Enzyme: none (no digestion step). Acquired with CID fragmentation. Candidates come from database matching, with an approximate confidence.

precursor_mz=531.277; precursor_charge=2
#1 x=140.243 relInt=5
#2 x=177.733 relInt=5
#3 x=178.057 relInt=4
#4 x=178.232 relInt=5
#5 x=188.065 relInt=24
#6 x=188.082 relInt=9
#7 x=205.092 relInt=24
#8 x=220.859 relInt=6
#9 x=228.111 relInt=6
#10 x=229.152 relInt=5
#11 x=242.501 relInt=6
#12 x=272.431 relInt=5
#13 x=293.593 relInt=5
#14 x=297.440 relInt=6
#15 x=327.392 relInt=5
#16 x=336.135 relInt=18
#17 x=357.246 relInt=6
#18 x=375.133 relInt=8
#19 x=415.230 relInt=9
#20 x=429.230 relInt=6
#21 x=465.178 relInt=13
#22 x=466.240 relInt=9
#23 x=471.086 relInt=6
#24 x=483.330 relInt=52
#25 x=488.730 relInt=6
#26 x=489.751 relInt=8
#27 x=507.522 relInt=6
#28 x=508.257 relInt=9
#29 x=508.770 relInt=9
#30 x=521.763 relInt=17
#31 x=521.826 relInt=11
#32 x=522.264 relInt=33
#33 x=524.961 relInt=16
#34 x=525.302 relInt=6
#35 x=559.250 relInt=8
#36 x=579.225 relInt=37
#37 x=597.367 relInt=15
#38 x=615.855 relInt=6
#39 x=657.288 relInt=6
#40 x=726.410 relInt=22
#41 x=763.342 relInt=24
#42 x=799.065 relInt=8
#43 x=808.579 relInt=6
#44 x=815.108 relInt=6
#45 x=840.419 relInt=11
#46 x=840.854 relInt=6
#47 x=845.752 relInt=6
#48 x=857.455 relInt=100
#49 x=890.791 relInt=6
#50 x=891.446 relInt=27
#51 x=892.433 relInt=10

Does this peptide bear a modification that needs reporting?
The answer is no.

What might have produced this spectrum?
AVKALNEMW
Estimated confidence: confident

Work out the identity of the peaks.
mz,ion
857.455,b8
483.330,b5
579.225,y4
522.264,precursor-H2O++
891.446,y7
763.342,y6
726.410,b7
336.135,y2
597.367,b6
465.178,y3
840.419,b8-NH3
375.133,internal NEM
429.230,b8++